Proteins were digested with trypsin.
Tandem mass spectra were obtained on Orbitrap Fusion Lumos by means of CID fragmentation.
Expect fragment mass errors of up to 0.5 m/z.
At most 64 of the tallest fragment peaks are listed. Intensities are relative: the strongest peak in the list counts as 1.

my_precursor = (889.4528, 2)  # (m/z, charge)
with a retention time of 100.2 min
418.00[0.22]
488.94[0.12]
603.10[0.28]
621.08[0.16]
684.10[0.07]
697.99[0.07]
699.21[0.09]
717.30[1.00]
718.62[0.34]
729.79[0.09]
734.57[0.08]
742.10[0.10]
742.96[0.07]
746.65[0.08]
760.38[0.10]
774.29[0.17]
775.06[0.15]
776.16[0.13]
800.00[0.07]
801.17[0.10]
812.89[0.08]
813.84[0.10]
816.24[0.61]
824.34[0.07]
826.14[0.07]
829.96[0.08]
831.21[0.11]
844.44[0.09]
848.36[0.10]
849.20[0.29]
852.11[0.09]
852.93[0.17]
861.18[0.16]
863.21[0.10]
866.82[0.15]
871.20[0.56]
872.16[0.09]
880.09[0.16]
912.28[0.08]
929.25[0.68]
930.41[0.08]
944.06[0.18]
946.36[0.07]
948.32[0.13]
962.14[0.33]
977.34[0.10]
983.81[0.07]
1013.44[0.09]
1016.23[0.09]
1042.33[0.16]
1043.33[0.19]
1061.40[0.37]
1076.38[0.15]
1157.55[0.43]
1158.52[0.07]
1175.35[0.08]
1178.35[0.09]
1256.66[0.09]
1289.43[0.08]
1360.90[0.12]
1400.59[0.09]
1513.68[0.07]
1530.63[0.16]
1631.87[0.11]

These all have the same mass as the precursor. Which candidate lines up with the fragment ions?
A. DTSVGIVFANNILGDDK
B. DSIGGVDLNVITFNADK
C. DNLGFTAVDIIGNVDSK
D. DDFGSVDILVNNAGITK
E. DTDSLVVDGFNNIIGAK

D, peptide DDFGSVDILVNNAGITK. Matched b and y ions stand at 3 for A, 2 for B, 3 for C, 20 for D and 2 for E.

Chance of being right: 99%
Ions assigned:
418.00: y4
488.94: y5
603.10: y6 or b6-18
621.08: b6
699.21: y7-18
717.30: y7
774.29: y15(2+)
816.24: y8
831.21: b8-18
849.20: b8
880.09: precursor-18(2+)
912.28: y9-17
929.25: y9
930.41: y9 iso1
962.14: b9
1042.33: y10
1043.33: b10-18
1061.40: b10
1157.55: y11
1158.52: y11 iso1
1175.35: b11
1256.66: y12
1289.43: b12
1400.59: y14
1513.68: b15-17
1530.63: b15